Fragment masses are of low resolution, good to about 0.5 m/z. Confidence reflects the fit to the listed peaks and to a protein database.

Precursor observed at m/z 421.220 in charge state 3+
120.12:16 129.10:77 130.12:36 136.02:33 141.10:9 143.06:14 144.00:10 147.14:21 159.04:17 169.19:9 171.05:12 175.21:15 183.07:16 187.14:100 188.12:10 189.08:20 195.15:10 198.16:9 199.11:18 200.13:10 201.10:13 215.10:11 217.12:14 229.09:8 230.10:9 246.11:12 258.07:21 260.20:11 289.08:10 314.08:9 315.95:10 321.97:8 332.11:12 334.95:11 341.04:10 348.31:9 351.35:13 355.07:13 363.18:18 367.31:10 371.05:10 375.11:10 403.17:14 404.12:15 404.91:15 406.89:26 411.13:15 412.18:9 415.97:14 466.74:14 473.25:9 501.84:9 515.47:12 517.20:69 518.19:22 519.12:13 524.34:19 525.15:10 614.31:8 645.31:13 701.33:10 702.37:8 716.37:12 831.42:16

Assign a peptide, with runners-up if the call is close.
TIDTDAKPC(+57.02)IK
Reliability: firm

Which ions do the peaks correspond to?
147.14 [y1] | 260.20 [y2] | 517.20 [y4] | 645.31 [y5] | 716.37 [y6] | 831.42 [y7] | 466.74 [y8^2] | 524.34 [y9^2] | 215.10 [b2] | 501.84 [b9^2] | 129.10 [y1-H2O] | 187.14 [a2] | 403.17 [y3-NH3 or a4] | 518.19 [y4 13C]